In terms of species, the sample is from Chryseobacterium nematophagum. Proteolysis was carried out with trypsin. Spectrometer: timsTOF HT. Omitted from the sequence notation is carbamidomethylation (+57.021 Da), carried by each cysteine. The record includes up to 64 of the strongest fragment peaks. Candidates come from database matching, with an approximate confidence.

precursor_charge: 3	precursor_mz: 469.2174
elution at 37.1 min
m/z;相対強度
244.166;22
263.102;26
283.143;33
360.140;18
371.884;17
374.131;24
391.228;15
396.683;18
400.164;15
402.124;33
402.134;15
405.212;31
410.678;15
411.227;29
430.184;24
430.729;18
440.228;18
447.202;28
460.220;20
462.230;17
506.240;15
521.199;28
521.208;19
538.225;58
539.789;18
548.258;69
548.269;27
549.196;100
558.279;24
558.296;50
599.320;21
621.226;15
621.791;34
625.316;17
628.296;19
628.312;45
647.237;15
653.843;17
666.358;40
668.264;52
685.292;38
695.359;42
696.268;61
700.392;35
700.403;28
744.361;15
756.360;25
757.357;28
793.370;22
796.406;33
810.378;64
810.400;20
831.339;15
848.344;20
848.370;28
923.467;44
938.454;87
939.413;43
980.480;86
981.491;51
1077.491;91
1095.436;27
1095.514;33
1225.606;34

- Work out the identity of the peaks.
  283.143: a2
396.683: y6-H2O++
400.164: internal DHF
411.227: y3
462.230: y7++
548.258: y9++
558.296: y4
621.791: y10++
695.359: y5
810.378: y6
831.339: b7-NH3
848.370: b7
923.467: y7
980.480: y8
981.491: y8 13C
1077.491: y9-H2O
1095.514: y9

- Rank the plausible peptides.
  {"YFN[Deamidated]GIDHFYTK": "very strong"}